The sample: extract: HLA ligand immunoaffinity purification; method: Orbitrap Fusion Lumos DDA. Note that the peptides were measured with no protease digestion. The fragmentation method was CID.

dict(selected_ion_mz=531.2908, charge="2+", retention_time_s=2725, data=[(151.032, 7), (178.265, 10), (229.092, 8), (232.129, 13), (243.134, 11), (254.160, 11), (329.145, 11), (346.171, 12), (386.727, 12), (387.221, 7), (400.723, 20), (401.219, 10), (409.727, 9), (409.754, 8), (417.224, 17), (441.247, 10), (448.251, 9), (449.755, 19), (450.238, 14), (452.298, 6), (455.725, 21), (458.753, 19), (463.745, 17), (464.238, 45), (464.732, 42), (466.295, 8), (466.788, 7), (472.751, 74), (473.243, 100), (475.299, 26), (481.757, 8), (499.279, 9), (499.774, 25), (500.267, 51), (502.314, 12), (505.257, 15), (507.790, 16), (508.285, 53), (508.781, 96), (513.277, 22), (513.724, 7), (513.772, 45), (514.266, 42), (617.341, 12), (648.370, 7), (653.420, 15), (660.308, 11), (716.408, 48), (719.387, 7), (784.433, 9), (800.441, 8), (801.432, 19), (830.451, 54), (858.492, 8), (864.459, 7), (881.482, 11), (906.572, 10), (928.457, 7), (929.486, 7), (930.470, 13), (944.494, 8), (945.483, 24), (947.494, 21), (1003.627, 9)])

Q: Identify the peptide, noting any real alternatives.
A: YPRISVNNV (secure)

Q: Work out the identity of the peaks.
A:
m/z 232.129: y2
m/z 346.171: y3
m/z 449.755: y8++
m/z 417.224: b3
m/z 617.341: b5
m/z 716.408: b6
m/z 830.451: b7
m/z 944.494: b8
m/z 472.751: b8++
m/z 329.145: y3-NH3
m/z 514.266: y5-H2O
m/z 784.433: y7-NH3
m/z 881.482: y8-NH3
m/z 441.247: y8-NH3++
m/z 513.277: b4-NH3
m/z 463.745: b8-H2O++
m/z 464.238: b8-NH3++

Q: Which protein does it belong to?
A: Cathepsin D (CTSD, P07339), residues 203 to 211.

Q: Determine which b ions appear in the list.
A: b3, b5, b6, b7 and b8.